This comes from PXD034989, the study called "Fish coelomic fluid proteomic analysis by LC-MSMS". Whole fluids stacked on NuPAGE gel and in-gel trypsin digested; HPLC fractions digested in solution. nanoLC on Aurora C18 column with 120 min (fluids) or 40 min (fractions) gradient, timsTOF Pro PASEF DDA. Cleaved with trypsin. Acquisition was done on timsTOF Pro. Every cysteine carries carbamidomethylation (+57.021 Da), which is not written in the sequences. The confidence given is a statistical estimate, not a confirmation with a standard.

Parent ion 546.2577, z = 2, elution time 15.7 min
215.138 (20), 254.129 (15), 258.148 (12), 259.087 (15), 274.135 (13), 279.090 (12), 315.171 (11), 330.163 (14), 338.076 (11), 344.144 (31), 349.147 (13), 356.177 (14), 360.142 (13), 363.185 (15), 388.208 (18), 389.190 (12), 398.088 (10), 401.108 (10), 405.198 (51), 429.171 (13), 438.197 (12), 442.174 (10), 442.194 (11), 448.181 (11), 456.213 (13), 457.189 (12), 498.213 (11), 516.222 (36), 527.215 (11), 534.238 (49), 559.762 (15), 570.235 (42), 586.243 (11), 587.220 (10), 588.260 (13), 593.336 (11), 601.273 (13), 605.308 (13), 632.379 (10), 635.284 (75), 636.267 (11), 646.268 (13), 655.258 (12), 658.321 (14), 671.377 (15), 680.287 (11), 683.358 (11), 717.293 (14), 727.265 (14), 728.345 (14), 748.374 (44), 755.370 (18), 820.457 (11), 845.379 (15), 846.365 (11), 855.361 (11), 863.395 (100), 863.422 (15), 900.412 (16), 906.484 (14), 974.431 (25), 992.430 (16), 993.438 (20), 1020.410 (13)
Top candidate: VEDLTEEEK
Estimated confidence: very strong
Elemental formula: C45H74N10O21
Monoisotopic mass: 1090.5030 Da
Precursor error: -2.0 ppm
Bonds covered: 6 of 8
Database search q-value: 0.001
Labelled peaks: 258.148 is y2-H2O, 330.163 is internal-DLT, 344.144 is b3, 405.198 is y3, 516.222 is y4-H2O, 534.238 is y4, 635.284 is y5, 748.374 is y6, 845.379 is y7-H2O, 846.365 is y7-NH3, 863.395 is y7, 974.431 is y8-H2O, 992.430 is y8, 993.438 is y8 isotope